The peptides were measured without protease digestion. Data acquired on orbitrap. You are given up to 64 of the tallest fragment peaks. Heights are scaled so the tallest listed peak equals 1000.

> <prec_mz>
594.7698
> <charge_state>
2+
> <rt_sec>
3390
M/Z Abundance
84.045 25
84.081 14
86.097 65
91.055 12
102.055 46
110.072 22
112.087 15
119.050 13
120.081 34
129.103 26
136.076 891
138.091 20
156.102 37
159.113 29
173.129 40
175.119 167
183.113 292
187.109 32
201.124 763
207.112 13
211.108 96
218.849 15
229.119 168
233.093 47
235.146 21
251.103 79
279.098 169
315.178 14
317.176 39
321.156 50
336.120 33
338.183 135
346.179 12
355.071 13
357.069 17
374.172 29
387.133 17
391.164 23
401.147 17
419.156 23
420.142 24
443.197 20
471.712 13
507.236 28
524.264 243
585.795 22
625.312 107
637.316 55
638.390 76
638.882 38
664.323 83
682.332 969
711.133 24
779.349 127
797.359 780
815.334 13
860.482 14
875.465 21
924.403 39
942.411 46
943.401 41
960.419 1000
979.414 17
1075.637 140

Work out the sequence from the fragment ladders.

The precursor appears at m/z 594.7698 with charge 2+; its neutral mass is 1187.525 Da.

Take water plus a proton (19.018) as the start and read the y series from the C-terminus:
y1 175.119: +156.101 = R
y2 338.183: +163.064 = Y
y3 524.264: +186.081 = W
y4 625.312: +101.048 = T
y5 682.332: +57.020 = G
y6 797.359: +115.027 = D
y7 960.419: +163.060 = Y
Delta (MH+ - last y): 228.11 = a gap that fits D + L/I, or E + V (order open)

These steps get as far as [228.11 Da]YDGTWYR, leaving the gaps open.

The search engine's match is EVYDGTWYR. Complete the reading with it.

228.11: EV, 228.111 by calculation
Calculated mass 1187.525 Da; observed 1187.525 Da.

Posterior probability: 99%
Peak assignments: 960.419 [y_7]; 682.332 [y_5]; 136.076 [Y immonium]; 797.359 [y_6]; 201.124 [a_2]; 524.264 [y_3]; 279.098 [int(YD)]; 229.119 [b_2]; 175.119 [y_1]; 338.183 [y_2]; 779.349 [y_6-H2O]; 625.312 [y_4]; 211.108 [b_2-H2O]; 664.323 [y_5-H2O]; 251.103 [int(YD-CO)]; 321.156 [y_2-NH3]; 102.055 [a_1]; 942.411 [y_7-H2O]; 943.401 [y_7-NH3]; 336.120 [int(YDG)]; 374.172 [b_3-H2O]; 507.236 [y_3-NH3]; 84.045 [E-H2O immonium]; 112.087 [R-NH3 immonium]; 471.712 [y_7-H2O^2+]